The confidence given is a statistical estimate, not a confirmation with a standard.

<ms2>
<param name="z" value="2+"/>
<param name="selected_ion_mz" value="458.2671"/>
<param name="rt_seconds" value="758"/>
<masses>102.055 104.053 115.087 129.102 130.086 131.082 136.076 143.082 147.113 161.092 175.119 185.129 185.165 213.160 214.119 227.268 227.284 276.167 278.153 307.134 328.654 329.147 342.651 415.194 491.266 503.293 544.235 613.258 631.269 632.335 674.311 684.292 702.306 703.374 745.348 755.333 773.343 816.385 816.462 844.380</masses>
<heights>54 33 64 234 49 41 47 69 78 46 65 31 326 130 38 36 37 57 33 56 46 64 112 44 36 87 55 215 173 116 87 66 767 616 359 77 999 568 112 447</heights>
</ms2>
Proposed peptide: VLAEQVTR
Estimated confidence: 99%
Other possibilities: none
Molecular formula: C39H70N12O13; Error: +1.2 ppm; Cleavage: one end was not made by the enzyme; Order taken from the database: Q5-V6
Labelled peaks:
* 175.12 = y1 +R
* 276.17 = y2 +T
* 503.29 = y4 +QV
* 632.34 = y5 +E
* 703.37 = y6 +A
* 816.46 = y7 +L
* 213.16 = b2 +VL
* 185.17 = a2
* 329.15 = int. AEQ
* 102.06 = immonium E

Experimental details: Enzyme used for proteolysis: trypsin. Ion dissociation was performed by HCD.